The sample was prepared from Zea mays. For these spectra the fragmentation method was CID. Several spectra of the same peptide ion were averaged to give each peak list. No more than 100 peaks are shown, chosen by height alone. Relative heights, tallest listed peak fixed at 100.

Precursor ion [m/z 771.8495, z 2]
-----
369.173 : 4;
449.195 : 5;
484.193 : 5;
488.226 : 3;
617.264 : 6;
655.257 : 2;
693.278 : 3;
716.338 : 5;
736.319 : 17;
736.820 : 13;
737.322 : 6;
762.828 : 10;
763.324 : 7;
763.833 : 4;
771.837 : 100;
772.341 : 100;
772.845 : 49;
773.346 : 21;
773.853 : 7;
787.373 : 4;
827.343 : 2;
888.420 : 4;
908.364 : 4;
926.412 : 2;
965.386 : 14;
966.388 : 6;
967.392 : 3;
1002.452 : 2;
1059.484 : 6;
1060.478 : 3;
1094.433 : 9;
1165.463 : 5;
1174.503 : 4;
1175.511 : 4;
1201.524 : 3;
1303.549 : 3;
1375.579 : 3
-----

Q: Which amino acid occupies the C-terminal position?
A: K = lysine.

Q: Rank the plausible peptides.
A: APAEDGNTAVEDEPK
Reliability: 0.99

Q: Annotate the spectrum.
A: b4 369.173 | b5 484.193 | y4 488.226 | y5 617.264 | b7 655.257 | y6 716.338 | y14^2+ 736.319 | y14^2+ iso1 736.820 | y14^2+ iso2 737.322 | precursor-H2O^2+ 762.828 | precursor-H2O^2+ iso1 763.324 | precursor-H2O^2+ iso2 763.833 | precursor^2+ 771.837 | precursor^2+ iso1 772.341 | precursor^2+ iso2 772.845 | precursor^2+ iso3 773.346 | y7 787.373 | b9 827.343 | y8 888.420 | b10 926.412 | y9 1002.452 | y10 1059.484 | y10 iso1 1060.478 | y11 1174.503 | y11 iso1 1175.511 | y12 1303.549

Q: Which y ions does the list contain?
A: y4, y5, y6, y7, y8, y9, y10, y11, y12 and y14.

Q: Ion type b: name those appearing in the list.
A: b4, b5, b7, b9 and b10.

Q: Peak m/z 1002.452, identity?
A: The peak at m/z 1002.452 is y9: the last 9 residues (NTAVEDEPK), charge 1+.